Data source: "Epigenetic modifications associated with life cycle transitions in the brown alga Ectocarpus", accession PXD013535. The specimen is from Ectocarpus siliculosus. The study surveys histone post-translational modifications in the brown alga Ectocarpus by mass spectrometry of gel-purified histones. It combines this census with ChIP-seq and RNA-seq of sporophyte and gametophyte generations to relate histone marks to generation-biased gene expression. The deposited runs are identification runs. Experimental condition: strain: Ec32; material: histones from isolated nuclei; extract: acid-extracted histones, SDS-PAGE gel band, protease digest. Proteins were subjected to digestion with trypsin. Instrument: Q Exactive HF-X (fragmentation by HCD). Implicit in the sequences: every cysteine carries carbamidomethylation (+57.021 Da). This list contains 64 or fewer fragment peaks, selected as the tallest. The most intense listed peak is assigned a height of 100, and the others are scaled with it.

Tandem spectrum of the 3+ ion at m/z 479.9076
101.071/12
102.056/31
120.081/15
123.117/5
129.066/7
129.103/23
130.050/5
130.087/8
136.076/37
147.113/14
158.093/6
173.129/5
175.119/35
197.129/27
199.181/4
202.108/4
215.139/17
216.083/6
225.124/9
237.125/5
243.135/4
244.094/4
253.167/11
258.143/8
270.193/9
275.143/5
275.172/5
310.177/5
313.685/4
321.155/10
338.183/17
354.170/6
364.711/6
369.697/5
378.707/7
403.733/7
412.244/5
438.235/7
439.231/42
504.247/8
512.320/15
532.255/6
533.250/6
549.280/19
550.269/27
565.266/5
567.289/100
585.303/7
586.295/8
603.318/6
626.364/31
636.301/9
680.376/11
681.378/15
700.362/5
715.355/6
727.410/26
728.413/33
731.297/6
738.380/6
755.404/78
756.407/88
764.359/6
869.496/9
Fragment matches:
m/z 102.056: immonium E
m/z 129.103: y1-H2O+
m/z 130.087: y1-NH3+
m/z 147.113: y1+
m/z 197.129: b2-CH4SO+
m/z 354.170: y7++
m/z 504.247: b5+
m/z 565.266: y5+
m/z 585.303: b6-H2O+
m/z 603.318: b6+
m/z 636.301: y6+
m/z 700.362: y8-CH4SO+
m/z 764.359: y8+
Candidate sequences:
* LM[Oxidation]ATAVAGAAM[Oxidation]EAAK [very likely]
Modified residues: oxidation on M2 and oxidation on M11 | Share of listed intensity explained: 16% | Cleavages seen: 7 of 14 | Source protein: EF-hand domain-containing protein (Esi_0178_0041, D7FNB9) | Residues: 25-39 | Taxon: Ectocarpus siliculosus | Order taken from the database: L1-A5, M11-A14